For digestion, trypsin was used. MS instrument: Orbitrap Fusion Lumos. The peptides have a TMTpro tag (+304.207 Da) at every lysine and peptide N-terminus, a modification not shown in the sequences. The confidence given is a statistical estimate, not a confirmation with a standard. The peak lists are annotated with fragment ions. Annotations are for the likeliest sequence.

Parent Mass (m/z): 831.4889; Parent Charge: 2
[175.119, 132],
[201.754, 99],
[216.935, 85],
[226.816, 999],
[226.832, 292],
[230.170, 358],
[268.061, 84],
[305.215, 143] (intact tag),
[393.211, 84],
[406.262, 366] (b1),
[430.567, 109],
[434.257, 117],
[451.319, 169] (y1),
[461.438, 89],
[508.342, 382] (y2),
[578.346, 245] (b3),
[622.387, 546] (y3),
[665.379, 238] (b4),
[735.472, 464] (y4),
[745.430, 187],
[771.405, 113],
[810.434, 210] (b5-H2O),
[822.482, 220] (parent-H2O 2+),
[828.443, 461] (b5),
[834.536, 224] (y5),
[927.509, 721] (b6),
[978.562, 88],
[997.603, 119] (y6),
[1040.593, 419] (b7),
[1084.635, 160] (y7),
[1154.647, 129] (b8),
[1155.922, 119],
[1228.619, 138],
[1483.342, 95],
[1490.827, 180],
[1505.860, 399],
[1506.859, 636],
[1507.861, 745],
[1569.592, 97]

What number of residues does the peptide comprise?
A total of 10 residues.

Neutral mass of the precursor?
That works out to 1660.963 Da: (m/z − 1.00728) × 2.

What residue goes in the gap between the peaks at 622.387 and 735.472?
Spacing 113.085 -> leucine or isoleucine (L/I), residue mass 113.084.

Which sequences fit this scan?
TTASYVINGK
Confidence in the match: 99%

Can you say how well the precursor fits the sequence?
Error -0.8 ppm vs. calculated m/z 831.4895.